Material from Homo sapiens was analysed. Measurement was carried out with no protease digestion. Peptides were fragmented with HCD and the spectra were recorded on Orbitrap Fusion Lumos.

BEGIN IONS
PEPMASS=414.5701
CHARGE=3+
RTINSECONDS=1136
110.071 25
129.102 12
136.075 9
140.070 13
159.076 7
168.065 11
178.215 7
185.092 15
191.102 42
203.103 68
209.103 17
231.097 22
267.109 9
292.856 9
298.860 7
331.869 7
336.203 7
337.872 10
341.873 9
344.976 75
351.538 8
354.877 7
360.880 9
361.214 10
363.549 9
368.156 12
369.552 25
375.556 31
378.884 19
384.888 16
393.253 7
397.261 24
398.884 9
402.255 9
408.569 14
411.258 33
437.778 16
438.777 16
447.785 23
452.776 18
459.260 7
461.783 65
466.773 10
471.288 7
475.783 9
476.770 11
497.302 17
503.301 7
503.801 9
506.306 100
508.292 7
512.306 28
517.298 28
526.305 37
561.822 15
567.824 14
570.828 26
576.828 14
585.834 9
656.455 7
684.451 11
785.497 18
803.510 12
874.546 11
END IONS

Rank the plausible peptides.
TEHAKRKTVTA (almost certain, 99%)

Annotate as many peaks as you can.
110.071 immonium H
191.102 y2
203.103 a2
209.103 internal-HA
231.097 b2
267.109 internal-EH
337.872 y9(3+)
368.156 b3
393.253 y7-18(2+)
402.255 y7(2+)
408.569 precursor-18(3+)
437.778 y8(2+)
476.770 b8(2+)
497.302 y9-18(2+)
506.306 y9(2+)
517.298 b9-18(2+)
526.305 b9(2+)
561.822 y10-18(2+)
567.824 b10-18(2+)
570.828 y10(2+)
576.828 b10(2+)
785.497 y7-18
803.510 y7
874.546 y8